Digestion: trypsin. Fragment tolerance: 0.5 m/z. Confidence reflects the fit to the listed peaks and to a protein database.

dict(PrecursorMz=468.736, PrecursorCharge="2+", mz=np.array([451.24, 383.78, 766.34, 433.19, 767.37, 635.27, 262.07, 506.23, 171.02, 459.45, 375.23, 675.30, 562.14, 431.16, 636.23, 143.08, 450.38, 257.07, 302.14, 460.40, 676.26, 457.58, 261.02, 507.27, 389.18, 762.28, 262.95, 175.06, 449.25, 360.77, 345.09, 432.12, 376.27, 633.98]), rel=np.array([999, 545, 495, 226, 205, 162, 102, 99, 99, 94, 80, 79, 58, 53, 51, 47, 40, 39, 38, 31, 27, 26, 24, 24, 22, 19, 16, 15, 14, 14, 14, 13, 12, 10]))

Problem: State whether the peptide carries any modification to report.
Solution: No.

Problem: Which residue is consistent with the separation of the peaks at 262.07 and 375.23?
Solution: The difference is 113.16, which corresponds to leucine or isoleucine (L/I), residue mass 113.08.

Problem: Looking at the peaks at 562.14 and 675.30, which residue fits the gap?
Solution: A residue mass of 113.08, that of leucine or isoleucine (L/I), matches the observed gap of 113.16.

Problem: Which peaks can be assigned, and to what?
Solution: a2 143.08 | b2 171.02 | y1 175.06 | y2 262.07 | b3 302.14 | y3 375.23 | y3 13C 376.27 | y6^2 383.78 | b4 431.16 | b4 13C 432.12 | y7^2 433.19 | p-H2O^2 459.45 | y4 506.23 | y4 13C 507.27 | b5 562.14 | y5 635.27 | y5 13C 636.23 | b6 675.30 | b6 13C 676.26 | b7 762.28 | y6 766.34 | y6 13C 767.37

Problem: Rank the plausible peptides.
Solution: AVMEMLSR 99%

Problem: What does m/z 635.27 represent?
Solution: The ion y5 gives the peak at m/z 635.27; it corresponds to the last 5 residues (EMLSR), charge 1+.